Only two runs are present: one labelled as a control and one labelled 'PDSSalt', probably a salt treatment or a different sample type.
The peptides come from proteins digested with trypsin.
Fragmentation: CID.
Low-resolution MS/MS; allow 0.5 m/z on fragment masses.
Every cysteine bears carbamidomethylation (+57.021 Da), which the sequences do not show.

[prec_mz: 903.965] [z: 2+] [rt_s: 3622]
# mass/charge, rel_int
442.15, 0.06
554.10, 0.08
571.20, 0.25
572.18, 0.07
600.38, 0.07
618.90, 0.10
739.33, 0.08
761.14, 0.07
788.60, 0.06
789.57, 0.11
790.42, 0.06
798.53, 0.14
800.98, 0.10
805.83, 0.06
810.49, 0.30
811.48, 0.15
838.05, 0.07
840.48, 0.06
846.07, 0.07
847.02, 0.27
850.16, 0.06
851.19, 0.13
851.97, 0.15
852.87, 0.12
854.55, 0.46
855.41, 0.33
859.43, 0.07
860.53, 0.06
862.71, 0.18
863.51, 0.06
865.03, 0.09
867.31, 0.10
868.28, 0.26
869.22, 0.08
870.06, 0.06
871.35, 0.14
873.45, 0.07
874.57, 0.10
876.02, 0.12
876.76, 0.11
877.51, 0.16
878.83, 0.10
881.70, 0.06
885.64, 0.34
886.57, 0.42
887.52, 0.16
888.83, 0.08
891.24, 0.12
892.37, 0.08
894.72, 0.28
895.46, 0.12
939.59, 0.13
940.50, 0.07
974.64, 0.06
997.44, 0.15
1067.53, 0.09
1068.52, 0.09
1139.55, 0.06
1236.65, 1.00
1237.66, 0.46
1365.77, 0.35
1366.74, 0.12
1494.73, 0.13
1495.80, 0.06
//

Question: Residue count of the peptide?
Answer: 17 residues.

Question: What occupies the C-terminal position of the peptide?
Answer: Arginine [R].

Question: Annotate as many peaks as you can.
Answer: 600.38 is y6; 810.49 is y8 +PL; 939.59 is y9 +E; 1139.55 is y11 +AE; 1236.65 is y12 +P; 618.90 is y12++; 1365.77 is y13 +E; 1494.73 is y14 +E; 798.53 is y15++ +T; 847.02 is y16++ +P; 442.15 is b4; 571.20 is b5 +E; 739.33 is b7 +PA; 868.28 is b8 +E; 997.44 is b9 +E; 789.57 is y15-H2O++; 838.05 is y16-H2O++; 554.10 is b5-NH3; 572.18 is b5 isotope; 811.48 is y8 isotope; 869.22 is b8 isotope; 940.50 is y9 isotope; 1237.66 is y12 isotope; 1366.74 is y13 isotope; 1495.80 is y14 isotope

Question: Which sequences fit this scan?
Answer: NPTEEPAEEPLGAALLR
Confidence in the match: 99%